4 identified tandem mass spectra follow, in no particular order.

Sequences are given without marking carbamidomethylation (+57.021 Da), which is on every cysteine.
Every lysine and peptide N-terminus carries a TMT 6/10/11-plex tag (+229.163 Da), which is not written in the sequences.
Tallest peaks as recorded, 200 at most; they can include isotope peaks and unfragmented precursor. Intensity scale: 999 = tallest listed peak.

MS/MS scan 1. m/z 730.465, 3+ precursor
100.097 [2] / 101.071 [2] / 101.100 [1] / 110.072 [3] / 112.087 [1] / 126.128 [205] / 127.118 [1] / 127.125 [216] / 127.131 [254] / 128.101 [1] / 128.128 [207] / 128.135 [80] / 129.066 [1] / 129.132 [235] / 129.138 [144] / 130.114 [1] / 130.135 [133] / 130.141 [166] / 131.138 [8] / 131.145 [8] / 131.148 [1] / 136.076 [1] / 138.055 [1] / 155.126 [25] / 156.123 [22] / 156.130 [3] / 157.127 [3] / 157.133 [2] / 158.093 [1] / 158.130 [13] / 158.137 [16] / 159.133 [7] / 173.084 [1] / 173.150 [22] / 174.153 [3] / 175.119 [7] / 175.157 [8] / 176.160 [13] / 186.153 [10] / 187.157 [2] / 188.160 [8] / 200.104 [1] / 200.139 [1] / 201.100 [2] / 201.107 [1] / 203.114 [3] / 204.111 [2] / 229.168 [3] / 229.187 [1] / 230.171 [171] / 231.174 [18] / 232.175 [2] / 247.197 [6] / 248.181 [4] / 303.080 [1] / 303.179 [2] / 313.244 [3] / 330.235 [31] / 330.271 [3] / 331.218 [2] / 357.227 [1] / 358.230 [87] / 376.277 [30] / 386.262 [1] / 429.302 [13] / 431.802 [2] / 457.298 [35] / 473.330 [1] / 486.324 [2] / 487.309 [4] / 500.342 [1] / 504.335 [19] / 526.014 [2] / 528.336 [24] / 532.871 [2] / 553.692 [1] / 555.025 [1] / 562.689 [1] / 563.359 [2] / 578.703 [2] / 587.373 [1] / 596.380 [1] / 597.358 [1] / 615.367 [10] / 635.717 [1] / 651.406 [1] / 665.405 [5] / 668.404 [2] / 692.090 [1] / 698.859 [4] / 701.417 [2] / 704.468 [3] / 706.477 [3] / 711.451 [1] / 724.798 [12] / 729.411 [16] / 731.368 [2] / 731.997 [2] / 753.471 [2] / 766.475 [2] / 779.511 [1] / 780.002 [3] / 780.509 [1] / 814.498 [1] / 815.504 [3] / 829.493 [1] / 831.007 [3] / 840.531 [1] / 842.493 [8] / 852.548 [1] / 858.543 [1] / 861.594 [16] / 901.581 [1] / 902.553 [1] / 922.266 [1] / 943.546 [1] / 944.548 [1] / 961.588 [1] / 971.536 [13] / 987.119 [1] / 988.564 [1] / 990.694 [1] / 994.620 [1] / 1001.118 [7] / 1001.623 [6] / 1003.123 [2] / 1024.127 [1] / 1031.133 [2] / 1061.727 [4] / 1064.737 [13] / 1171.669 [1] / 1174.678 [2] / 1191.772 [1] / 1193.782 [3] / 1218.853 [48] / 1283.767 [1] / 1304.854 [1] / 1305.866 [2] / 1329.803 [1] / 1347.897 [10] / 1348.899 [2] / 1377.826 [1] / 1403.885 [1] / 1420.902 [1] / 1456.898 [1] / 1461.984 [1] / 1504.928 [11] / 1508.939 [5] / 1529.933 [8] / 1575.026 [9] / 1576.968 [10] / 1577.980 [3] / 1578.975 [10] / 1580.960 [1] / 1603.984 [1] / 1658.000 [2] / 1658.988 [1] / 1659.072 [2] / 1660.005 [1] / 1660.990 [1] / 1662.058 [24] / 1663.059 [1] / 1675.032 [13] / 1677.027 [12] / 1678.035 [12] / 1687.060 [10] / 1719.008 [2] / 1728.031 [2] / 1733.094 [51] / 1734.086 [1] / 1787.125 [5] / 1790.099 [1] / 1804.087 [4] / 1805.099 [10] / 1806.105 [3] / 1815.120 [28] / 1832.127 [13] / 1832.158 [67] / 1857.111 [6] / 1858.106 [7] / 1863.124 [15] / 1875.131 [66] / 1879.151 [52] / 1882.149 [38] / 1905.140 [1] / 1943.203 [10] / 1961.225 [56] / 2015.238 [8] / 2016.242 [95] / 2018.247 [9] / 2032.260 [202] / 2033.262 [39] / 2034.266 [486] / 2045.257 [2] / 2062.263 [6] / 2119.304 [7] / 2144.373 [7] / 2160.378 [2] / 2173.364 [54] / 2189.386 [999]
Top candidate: QVASNLEKKQK (firm)
Calculated monoisotopic mass: 2188.3715 Da; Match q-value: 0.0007; Organism: Homo sapiens
Marked peaks: y1 at 376.277; y2 at 504.335; y3 at 861.594; y4 at 1218.853; y5 at 1347.897; y7 at 1575.026; y8 at 1662.058; y9 at 1733.094; y10 at 1832.158; b1 at 358.230; b2 at 457.298; b3 at 528.336; b4 at 615.367; b6 at 842.493; b7 at 971.536; y2-18 at 486.324; y2-17 at 487.309; y9-17^2 at 858.543; y10-17 at 1815.120; b4-18 at 597.358; a1 at 330.235; a2 at 429.302; a3 at 500.342; a4 at 587.373; a6 at 814.498; a7 at 943.546; p-17^3 at 724.798; p at 2189.386; Imm-Q at 101.071; whole tag at 230.171; reporter ion at 126.128; reporter ion at 127.125; reporter ion at 127.131; reporter ion at 128.128; reporter ion at 128.135; reporter ion at 129.132; reporter ion at 129.138; reporter ion at 130.135; reporter ion at 130.141; reporter ion at 131.138; reporter ion at 131.145; reporter ion at 131.148; whole tag isotope at 231.174; whole tag 2nd isotope at 232.175; y5 isotope at 1348.899; y8 isotope at 1663.059; y9 isotope at 1734.086

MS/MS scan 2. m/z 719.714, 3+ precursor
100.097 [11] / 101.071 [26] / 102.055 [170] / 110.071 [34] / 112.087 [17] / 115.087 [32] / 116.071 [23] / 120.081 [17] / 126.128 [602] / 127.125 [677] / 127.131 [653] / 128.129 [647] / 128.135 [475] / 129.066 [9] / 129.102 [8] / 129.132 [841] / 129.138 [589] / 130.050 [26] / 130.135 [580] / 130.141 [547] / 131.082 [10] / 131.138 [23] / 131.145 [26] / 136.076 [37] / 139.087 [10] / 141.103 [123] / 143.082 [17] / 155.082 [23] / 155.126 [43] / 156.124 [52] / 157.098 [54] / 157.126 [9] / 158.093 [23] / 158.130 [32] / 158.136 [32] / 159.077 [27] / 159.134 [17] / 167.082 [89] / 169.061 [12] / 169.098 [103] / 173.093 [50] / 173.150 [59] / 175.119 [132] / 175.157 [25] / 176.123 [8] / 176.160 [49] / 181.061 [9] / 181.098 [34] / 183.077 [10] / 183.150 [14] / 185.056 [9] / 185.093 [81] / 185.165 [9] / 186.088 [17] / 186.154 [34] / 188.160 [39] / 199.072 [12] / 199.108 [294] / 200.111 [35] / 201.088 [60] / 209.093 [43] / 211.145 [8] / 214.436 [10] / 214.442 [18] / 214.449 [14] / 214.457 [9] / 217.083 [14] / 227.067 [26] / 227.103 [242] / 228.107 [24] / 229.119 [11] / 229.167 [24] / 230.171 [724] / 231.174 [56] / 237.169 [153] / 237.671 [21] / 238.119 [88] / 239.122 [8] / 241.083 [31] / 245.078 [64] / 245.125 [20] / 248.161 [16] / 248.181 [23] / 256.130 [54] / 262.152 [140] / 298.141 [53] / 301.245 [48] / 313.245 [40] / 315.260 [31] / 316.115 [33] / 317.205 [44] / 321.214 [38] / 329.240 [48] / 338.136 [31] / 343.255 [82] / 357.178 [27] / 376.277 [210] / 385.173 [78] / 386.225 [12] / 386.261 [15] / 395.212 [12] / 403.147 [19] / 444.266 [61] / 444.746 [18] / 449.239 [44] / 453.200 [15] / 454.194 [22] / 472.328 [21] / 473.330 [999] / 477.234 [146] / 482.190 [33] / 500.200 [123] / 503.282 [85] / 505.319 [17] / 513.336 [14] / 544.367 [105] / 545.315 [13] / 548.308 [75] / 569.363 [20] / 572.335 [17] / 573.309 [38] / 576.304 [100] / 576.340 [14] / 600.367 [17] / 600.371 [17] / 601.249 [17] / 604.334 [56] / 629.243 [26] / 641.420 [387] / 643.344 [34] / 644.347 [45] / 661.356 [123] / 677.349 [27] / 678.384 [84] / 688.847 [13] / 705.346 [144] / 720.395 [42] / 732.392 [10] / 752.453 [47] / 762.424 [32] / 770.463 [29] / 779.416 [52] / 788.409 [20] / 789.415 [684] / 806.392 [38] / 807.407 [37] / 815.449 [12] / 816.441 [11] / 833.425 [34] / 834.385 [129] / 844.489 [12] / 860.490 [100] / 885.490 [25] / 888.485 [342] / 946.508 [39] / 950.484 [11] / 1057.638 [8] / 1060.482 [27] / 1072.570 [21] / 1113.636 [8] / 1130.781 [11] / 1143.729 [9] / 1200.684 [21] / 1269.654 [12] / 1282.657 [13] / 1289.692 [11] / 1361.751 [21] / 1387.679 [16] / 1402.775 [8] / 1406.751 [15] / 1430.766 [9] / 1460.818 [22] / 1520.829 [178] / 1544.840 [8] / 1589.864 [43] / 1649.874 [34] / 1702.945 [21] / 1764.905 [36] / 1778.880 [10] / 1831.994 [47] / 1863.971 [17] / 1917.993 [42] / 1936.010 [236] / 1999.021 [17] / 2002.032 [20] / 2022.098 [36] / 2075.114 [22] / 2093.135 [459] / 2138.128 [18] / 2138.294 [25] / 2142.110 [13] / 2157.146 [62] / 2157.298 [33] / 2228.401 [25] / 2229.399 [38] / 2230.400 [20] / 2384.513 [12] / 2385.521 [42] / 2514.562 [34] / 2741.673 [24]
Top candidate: ICTGQVPSAEDEPAPK (firm)
Calculated monoisotopic mass: 2156.1189 Da; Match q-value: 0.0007; Organism: Homo sapiens
Marked peaks: y1 at 376.277; y2 at 473.330; y2^2 at 237.169; y3 at 544.367; y4 at 641.420; y4^2 at 321.214; y5 at 770.463; y6 at 885.490; y10 at 1269.654; b1 at 343.255; b2 at 503.282; b3 at 604.334; b4 at 661.356; b5 at 789.415; b6 at 888.485; b8 at 1072.570; b11 at 1387.679; y5-18 at 752.453; b4-18 at 643.344; a1 at 315.260; a3 at 576.340; a6 at 860.490; p at 2157.146; internal PSA-18 at 238.119; internal PSA at 256.130; internal EPA at 298.141; internal AED at 316.115; internal PSAE at 385.173; internal SAED at 403.147; internal PSAED at 500.200; internal PSAEDE at 629.243; Imm-Q at 101.071; Imm-E at 102.055; whole tag at 230.171; reporter ion at 126.128; reporter ion at 127.125; reporter ion at 127.131; reporter ion at 128.129; reporter ion at 128.135; reporter ion at 129.132; reporter ion at 129.138; reporter ion at 130.135; reporter ion at 130.141; reporter ion at 131.138; reporter ion at 131.145; whole tag isotope at 231.174; y2^2 isotope at 237.671; internal PSA-18 isotope at 239.122

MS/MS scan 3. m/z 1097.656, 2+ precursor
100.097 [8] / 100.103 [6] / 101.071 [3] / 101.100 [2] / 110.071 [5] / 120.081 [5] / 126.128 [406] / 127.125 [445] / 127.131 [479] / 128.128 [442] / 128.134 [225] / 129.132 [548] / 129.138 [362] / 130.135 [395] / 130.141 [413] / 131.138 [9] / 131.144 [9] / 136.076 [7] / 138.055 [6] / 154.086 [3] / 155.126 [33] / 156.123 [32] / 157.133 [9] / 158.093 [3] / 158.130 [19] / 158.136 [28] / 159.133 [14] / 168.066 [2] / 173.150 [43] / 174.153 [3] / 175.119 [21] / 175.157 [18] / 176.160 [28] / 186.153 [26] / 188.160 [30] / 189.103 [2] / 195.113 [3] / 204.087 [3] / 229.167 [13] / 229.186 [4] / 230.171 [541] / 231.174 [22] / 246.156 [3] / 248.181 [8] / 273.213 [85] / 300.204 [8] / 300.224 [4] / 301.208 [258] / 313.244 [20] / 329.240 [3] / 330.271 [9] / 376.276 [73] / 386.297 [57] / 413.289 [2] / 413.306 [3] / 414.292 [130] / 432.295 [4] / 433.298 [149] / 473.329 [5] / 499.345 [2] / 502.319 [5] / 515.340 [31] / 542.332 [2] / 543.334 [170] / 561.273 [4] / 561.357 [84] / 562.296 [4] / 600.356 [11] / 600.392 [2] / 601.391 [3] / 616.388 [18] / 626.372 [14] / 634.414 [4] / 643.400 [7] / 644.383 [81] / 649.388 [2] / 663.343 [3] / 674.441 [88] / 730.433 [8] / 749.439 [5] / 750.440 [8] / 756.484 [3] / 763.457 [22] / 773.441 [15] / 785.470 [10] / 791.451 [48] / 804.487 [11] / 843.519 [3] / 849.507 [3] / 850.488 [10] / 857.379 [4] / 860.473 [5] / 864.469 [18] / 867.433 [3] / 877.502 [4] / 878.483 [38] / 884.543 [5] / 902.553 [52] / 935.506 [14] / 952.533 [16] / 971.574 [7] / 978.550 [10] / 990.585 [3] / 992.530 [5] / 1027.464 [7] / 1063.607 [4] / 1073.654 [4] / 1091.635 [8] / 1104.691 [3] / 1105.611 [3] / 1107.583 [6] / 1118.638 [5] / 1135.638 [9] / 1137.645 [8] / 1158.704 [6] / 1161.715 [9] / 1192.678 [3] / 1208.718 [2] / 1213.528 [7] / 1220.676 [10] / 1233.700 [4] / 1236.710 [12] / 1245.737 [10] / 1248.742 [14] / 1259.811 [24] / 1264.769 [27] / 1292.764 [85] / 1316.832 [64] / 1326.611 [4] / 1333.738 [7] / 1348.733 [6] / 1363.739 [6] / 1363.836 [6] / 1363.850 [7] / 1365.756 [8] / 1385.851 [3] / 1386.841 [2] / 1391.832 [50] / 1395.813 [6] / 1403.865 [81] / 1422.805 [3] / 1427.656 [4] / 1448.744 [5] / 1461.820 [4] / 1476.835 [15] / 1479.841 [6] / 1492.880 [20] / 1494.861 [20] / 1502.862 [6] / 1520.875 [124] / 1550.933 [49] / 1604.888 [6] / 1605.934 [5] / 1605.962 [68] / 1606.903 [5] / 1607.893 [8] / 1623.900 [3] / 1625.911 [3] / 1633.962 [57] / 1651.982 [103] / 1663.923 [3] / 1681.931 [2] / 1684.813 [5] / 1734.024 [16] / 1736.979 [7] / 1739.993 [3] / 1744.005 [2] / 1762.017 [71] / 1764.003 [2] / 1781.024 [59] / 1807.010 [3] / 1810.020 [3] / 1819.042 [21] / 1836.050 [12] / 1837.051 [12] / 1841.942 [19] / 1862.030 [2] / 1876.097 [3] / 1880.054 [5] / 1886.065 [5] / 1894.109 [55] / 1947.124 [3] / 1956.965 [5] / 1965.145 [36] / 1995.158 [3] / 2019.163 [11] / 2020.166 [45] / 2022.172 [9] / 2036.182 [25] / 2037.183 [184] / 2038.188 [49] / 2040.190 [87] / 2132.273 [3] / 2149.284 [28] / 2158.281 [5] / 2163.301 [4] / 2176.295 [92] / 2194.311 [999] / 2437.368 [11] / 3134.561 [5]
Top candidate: AIETFSGKVELQGK (firm)
Calculated monoisotopic mass: 2193.2978 Da; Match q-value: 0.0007; Organism: Homo sapiens
Marked peaks: y1 at 376.276; y2 at 433.298; y3 at 561.357; y4 at 674.441; y6 at 902.553; y7 at 1259.811; y8 at 1316.832; y9 at 1403.865; y10 at 1550.933; y11 at 1651.982; y12 at 1781.024; y13 at 1894.109; b1 at 301.208; b2 at 414.292; b3 at 543.334; b4 at 644.383; b5 at 791.451; b6 at 878.483; b7 at 935.506; b8 at 1292.764; b9 at 1391.832; b10 at 1520.875; b11 at 1633.962; b12 at 1762.017; b13 at 1819.042; y5-18 at 785.470; y6-18 at 884.543; y9-18 at 1385.851; y12-17 at 1764.003; y13-18 at 1876.097; b4-18 at 626.372; b5-18 at 773.441; b6-18 at 860.473; b10-18 at 1502.862; b12-18 at 1744.005; a1 at 273.213; a2 at 386.297; a3 at 515.340; a4 at 616.388; a5 at 763.457; a6 at 850.488; a8 at 1264.769; a9 at 1363.836; a10 at 1492.880; a11 at 1605.962; a12 at 1734.024; p at 2194.311; internal SGK at 502.319; internal SGKV at 601.391; internal GKVE at 643.400; internal FSGK at 649.388; Imm-Q at 101.071; Imm-F at 120.081; whole tag at 230.171; reporter ion at 126.128; reporter ion at 127.125; reporter ion at 127.131; reporter ion at 128.128; reporter ion at 128.134; reporter ion at 129.132; reporter ion at 129.138; reporter ion at 130.135; reporter ion at 130.141; reporter ion at 131.138; reporter ion at 131.144; whole tag isotope at 231.174

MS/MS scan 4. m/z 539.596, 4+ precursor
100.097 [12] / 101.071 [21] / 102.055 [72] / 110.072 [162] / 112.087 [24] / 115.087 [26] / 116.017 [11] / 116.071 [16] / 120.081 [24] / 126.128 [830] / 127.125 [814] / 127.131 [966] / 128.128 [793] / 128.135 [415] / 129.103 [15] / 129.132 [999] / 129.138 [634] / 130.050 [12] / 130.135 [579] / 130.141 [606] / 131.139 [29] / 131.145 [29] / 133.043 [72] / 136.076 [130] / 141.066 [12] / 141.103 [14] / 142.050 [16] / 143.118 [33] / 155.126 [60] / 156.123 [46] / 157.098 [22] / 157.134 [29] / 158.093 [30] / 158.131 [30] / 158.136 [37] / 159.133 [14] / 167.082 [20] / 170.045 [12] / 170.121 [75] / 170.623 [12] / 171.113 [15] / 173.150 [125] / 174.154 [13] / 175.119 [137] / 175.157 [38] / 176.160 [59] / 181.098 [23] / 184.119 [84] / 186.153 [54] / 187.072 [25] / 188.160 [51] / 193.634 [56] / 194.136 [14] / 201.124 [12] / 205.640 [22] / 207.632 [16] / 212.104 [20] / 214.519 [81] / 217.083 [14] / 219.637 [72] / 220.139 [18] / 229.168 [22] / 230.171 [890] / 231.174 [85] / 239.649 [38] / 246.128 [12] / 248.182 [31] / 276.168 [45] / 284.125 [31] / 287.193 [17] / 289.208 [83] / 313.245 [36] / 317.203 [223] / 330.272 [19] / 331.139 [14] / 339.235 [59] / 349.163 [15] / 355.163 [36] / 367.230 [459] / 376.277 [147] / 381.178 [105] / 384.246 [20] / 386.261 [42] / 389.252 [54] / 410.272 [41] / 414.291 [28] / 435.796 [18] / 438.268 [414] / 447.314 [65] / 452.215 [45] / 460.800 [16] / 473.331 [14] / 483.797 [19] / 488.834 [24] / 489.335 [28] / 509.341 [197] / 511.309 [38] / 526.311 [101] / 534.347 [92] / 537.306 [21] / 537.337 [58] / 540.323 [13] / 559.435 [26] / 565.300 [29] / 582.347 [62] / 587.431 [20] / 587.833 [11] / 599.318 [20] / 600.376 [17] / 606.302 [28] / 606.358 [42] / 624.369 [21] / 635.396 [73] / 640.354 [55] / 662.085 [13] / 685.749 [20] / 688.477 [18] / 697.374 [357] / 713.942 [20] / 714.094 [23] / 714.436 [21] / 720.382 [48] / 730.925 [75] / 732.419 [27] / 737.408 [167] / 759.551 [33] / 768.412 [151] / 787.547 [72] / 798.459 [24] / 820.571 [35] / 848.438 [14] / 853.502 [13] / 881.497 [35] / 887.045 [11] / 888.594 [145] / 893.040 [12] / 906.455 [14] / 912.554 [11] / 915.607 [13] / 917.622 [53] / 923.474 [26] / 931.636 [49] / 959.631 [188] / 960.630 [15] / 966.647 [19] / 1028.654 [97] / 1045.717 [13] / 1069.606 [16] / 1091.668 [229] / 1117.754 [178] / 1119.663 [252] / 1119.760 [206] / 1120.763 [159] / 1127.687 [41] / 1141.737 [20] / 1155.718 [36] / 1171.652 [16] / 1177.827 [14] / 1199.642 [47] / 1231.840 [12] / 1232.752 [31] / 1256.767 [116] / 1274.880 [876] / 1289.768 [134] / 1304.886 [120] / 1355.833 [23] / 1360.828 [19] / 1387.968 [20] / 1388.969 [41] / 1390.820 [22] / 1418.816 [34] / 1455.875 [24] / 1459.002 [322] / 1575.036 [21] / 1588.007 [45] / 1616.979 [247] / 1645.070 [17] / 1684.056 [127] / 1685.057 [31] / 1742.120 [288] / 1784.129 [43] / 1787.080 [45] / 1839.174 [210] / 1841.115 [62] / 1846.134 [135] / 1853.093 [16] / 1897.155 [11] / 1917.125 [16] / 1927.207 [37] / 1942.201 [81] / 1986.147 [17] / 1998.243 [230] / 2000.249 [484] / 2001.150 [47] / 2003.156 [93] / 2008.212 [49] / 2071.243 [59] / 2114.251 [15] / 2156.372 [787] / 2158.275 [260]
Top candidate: SPPADAIPKSKK (firm)
Calculated monoisotopic mass: 2154.3548 Da; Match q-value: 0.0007; Organism: Homo sapiens
Marked peaks: y1 at 376.277; y3 at 820.571; y4 at 1177.827; y5 at 1274.880; y6 at 1387.968; y7 at 1459.002; y9 at 1645.070; y10 at 1742.120; y11 at 1839.174; b1 at 317.203; b3 at 511.309; b4 at 582.347; b5 at 697.374; b6 at 768.412; b7 at 881.497; a1 at 289.208; a2 at 386.261; a7 at 853.502; internal PAD at 284.125; internal PADA at 355.163; internal PPAD at 381.178; internal PPADA at 452.215; internal PPADAI at 565.300; whole tag at 230.171; reporter ion at 126.128; reporter ion at 127.125; reporter ion at 127.131; reporter ion at 128.128; reporter ion at 128.135; reporter ion at 129.132; reporter ion at 129.138; reporter ion at 130.135; reporter ion at 130.141; reporter ion at 131.139; reporter ion at 131.145; whole tag isotope at 231.174

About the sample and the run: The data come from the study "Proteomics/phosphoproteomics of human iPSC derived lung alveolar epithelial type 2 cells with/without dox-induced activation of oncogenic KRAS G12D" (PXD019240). Material from Homo sapiens was analysed. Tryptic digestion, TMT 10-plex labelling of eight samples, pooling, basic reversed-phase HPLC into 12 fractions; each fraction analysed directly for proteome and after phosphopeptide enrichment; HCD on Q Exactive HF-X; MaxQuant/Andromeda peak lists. Enzymatic digestion was performed using trypsin. Instrument for these spectra: Q Exactive HF-X. Charge deconvolution was applied to those fragments whose charge was readable.